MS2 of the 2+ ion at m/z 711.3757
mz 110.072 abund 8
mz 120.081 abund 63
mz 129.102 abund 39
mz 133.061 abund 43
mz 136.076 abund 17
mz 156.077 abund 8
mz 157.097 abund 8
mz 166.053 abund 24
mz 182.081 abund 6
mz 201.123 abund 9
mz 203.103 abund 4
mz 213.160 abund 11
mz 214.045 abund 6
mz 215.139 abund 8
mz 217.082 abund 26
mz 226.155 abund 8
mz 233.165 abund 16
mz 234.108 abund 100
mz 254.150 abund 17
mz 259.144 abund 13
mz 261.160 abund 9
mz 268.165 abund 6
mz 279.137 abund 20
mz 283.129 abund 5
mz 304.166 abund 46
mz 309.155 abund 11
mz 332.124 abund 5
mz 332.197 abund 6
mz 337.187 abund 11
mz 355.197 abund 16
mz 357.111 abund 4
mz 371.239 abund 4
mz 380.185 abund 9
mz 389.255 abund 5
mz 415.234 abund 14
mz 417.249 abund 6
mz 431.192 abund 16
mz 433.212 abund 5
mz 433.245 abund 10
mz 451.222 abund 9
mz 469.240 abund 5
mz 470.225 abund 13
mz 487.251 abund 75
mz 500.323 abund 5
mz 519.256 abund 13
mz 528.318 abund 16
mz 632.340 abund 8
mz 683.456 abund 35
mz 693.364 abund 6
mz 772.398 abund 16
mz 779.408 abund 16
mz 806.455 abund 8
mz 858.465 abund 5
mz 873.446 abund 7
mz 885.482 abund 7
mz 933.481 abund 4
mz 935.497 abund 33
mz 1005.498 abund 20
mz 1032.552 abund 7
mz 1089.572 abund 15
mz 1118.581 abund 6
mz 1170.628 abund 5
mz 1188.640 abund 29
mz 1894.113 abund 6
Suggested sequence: GVFIGKGFEPGVTN [very high, 99%]
Mods: none
Molecular formula: C66H100N16O19
Calculated mass: 1420.7351 Da
Explained intensity: 63%
Backbone bonds with an ion: 9 of 13
Protein: Periostin (POSTN, Q15063)
Location: 570-583
Measured neutral mass: 1420.737 Da
Matched peaks: {"234.108": "y(2)", "487.251": "y(5)", "120.081": "Imm-F", "304.166": "b(3)", "133.061": "y(1)", "129.102": "a(2)", "935.497": "b(9)", "1188.640": "b(12)", "217.082": "y(2)-NH3", "1005.498": "y(10)", "254.150": "internal PGV", "355.197": "internal PGVT", "233.165": "internal FI-CO", "431.192": "internal GFEP", "1089.572": "b(11)", "470.225": "y(5)-NH3", "261.160": "internal FI", "201.123": "internal VT", "157.097": "b(2)", "806.455": "b(8)", "1032.552": "b(10)", "417.249": "b(4)", "1118.581": "y(11)", "389.255": "a(4)", "469.240": "y(5)-H2O", "1170.628": "b(12)-H2O"}

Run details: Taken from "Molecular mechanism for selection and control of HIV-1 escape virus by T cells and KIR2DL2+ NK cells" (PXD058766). Organisms in this study: Homo sapiens and Human immunodeficiency virus 1. Sample conditions: strain: CD4.221-C*12:02; material: B lymphoblastoid cells; treatment: HIV-1 NL4-3 PolV472A infection; genotype: virus Pol V472A mutant; time: 3 days post infection; extract: HLA class I peptides (W6/32 immunoprecipitation); fraction: odd fraction pool. These peptides were analyzed without prior protease digestion. The instrument used was Q Exactive HF.